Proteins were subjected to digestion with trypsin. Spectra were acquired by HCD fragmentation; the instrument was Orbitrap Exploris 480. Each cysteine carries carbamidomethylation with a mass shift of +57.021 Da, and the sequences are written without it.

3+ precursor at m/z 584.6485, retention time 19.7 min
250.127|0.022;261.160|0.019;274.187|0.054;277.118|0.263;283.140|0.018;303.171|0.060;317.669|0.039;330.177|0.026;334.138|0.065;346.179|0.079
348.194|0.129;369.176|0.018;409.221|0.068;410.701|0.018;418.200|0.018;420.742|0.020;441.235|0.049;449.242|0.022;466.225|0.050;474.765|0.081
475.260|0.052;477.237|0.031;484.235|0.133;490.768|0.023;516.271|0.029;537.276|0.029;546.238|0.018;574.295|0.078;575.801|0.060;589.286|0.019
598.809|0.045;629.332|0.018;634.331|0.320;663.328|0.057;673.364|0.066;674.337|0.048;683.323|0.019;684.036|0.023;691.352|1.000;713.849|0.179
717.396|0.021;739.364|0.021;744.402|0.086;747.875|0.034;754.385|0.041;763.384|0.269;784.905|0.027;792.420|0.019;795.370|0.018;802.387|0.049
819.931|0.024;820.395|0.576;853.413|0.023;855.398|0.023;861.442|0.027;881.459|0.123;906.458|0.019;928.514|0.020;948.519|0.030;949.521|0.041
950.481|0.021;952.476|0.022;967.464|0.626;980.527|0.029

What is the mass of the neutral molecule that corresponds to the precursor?
Computed: 1750.924 Da. Method: (m/z − 1.00728) × 3.

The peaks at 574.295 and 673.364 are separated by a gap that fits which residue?
The step is 99.069; valine (V) has residue mass 99.068 and matches it.

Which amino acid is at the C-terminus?
Arginine, written R.

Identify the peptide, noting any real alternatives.
LIVTESEVHAVSGGTPR (confidence 0.99)

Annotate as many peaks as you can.
574.295: y6; 673.364: y7; 744.402: y8; 881.459: y9; 441.235: y9++; 980.527: y10; 490.768: y10++; 598.809: y12++; 663.328: y13++; 713.849: y14++; 763.384: y15++; 819.931: y16++
Likely interfering peptide: SLFEGPQYAR (2+, m/z 584.29): 348.194: b3; 409.221: y3; 477.237: b4; 537.276: y4; 634.331: y5; 691.352: y6; 820.395: y7; 967.464: y8